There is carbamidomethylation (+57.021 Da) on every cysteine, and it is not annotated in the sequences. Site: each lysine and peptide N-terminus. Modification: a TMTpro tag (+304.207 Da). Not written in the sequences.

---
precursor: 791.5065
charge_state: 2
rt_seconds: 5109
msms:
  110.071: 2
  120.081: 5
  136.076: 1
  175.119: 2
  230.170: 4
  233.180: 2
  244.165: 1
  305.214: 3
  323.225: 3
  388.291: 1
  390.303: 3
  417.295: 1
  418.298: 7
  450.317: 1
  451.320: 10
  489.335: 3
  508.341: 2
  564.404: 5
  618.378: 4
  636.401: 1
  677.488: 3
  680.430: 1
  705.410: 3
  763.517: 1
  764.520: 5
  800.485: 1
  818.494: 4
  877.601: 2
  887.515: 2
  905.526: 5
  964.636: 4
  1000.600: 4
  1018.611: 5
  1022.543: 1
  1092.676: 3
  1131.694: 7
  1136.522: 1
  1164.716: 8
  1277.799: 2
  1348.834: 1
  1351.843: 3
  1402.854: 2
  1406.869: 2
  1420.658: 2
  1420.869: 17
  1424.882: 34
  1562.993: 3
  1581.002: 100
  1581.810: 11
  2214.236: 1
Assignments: {"intact tag": 305.21, "a1": 390.30, "b1": 418.30, "y1": 451.32, "b2": 489.34, "y2": 564.40, "b3": 618.38, "y3": 677.49, "b4": 705.41, "y4": 764.52, "b5-H2O": 800.49, "b5": 818.49, "y5": 877.60, "b6-H2O": 887.52, "b6": 905.53, "y6": 964.64, "b7-H2O": 1000.60, "b7": 1018.61, "b8": 1131.69, "y8": 1164.72}
First choice: IAESLSLLK
Estimated confidence: 0.99
PTMs: only the fixed ones | Theoretical neutral mass: 1580.9998 Da | Precursor error: -0.9 ppm | Share of listed intensity explained: 29% | Cleavages seen: 8 of 8 | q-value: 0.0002 | Organism: Rattus norvegicus | Neutral mass: 1580.998 Da

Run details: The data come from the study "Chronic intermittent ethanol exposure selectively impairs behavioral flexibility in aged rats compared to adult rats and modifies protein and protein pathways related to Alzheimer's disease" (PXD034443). The sample comes from Rattus norvegicus. Recorded for this sample: material: hippocampus; time: young adult (8 weeks old at start); tmt mix: ethanol gavage and water gavage rats; fraction: 17. The digesting enzyme was trypsin. Instrument = Q Exactive HF.